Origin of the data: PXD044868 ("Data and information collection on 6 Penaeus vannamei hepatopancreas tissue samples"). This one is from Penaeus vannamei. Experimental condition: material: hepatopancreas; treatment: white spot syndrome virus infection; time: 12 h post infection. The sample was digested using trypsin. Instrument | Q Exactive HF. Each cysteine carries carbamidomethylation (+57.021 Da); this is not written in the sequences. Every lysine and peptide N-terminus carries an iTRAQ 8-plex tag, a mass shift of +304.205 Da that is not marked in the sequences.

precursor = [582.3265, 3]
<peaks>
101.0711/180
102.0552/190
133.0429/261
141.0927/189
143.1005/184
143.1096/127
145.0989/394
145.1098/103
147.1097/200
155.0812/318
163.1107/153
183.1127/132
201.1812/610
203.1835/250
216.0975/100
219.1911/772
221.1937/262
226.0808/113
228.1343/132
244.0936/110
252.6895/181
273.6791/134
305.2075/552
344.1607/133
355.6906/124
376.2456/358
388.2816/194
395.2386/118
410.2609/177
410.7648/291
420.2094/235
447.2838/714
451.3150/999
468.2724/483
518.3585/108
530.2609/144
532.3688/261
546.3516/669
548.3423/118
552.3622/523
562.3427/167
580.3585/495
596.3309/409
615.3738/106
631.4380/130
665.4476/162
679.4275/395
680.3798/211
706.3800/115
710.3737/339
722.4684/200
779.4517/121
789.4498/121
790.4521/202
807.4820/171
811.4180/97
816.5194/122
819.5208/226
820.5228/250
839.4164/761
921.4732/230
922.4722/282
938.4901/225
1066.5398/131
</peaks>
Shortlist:
1. YQNEVQVEK - almost certain, 99%
Calculated monoisotopic mass: 1743.9617 Da
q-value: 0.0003
From protein: DNA topoisomerase I (C7M84_013307, A0A3R7LZ58)
Taxon: Penaeus vannamei
Marked peaks:
imm Q	101.0711
imm E	102.0552
y4-H2O^2+	395.2386
y1	451.3150
b1	468.2724
y2-H2O	562.3427
y2	580.3585
b2	596.3309
y3	679.4275
b3	710.3737
y4-NH3	790.4521
y4	807.4820
a4	811.4180
b4	839.4164
b5	938.4901
b6	1066.5398